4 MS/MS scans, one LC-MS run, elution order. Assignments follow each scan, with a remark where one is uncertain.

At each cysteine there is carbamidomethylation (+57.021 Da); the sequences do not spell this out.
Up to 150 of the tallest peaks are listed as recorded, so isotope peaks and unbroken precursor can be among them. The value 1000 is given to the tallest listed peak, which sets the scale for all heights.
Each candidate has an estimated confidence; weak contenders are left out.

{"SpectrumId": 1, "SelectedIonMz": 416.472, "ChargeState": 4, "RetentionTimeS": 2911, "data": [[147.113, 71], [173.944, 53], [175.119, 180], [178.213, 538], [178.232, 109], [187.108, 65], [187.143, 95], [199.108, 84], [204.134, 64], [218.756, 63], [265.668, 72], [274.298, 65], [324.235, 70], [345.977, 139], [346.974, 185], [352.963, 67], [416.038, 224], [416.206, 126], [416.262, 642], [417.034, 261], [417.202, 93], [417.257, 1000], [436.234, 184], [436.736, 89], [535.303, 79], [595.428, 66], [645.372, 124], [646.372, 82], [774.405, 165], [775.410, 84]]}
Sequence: unknown
Precursor neutral mass: 1661.859 Da

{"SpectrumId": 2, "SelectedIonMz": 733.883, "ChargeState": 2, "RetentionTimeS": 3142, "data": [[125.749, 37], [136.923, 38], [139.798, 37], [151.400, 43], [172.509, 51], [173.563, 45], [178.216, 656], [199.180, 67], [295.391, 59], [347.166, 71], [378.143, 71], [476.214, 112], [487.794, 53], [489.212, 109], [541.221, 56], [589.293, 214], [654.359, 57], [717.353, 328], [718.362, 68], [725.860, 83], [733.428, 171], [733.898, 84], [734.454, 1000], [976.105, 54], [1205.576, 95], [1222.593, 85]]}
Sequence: not identified
Precursor neutral mass: 1465.751 Da

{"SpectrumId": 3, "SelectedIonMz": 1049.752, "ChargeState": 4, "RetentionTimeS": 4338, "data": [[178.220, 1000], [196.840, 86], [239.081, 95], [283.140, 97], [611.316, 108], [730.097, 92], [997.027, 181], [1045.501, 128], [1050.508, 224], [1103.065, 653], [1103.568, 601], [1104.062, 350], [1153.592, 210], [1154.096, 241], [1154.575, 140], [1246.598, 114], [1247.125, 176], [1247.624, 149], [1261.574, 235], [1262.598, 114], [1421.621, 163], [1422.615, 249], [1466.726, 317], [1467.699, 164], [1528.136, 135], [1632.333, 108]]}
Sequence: no reliable match
Precursor neutral mass: 4194.979 Da

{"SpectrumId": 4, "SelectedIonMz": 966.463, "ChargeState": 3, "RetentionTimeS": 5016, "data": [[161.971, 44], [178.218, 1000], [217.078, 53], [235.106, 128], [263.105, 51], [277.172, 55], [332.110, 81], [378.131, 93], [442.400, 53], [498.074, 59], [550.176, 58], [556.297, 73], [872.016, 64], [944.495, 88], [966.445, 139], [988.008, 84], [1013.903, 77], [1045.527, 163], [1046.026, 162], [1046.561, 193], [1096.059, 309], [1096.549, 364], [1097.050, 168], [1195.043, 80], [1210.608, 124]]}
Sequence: no reliable match
Precursor neutral mass: 2896.367 Da

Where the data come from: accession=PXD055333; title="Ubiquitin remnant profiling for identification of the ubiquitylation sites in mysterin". The sample originates from Homo sapiens. The sample: strain: HEK293T; material: cells; genotype: mysterin ATPase mutant (K2426A/K2775A) overexpression; extract: K-ε-GG ubiquitin remnant peptide enrichment. Proteins were proteolysed with trypsin. The peptide ions were fragmented by HCD; the mass spectrometer was Orbitrap Fusion Lumos.